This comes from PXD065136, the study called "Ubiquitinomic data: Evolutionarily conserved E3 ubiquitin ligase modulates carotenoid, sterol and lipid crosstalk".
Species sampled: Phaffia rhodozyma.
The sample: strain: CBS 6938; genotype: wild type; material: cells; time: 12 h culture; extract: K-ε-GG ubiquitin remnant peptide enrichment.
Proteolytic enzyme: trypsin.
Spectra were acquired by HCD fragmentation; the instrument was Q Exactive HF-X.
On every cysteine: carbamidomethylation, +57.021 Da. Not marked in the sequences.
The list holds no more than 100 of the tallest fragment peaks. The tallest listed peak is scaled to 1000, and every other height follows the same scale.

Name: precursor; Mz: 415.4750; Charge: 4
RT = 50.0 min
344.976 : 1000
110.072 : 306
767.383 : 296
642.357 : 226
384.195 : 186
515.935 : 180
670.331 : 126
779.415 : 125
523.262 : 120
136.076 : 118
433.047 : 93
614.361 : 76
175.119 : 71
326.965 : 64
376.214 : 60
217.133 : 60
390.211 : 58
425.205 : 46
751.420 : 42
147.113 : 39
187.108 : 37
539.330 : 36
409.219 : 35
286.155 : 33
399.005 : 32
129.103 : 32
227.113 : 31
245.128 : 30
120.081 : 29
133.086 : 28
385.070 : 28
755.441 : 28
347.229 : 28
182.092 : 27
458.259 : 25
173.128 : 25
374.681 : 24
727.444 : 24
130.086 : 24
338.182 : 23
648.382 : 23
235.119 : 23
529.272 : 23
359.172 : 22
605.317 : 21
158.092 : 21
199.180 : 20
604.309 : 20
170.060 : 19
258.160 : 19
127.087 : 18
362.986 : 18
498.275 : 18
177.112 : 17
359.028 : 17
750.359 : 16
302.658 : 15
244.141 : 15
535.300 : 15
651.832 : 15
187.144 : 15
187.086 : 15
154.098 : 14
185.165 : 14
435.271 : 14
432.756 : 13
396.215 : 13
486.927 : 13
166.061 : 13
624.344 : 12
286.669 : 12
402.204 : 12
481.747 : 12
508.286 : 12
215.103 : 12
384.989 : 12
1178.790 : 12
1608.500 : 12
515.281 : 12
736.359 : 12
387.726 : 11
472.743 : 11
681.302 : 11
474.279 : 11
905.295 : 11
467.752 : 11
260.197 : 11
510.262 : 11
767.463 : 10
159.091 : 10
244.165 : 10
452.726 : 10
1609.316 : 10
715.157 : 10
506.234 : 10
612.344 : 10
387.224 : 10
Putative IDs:
#1 ISRPTSLHPFNAYR (99%)
Modifications: none
Molecular formula: C75H115N23O20
Matched intensity: 42%
Cleavages seen: 11 of 13
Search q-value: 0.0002
Measured neutral mass: 1657.871 Da
Order not shown by the fragments: P4-S6
What each peak is:
y1 175.119
y2 338.182
y3 409.219
y4 523.262
y5 670.331
y6 767.383
y6^2 384.195
y7^2 452.726
y11^2 651.832
y12^3 486.927
y13^3 515.935
b6 642.357
b7 755.441
y1-NH3 158.092
y4-NH3 506.234
y6-NH3 750.359
b6-H2O 624.344
a2 173.128
a6 614.361
a7 727.444
internal-PFN 359.172
immonium H 110.072
immonium F 120.081
immonium Y 136.076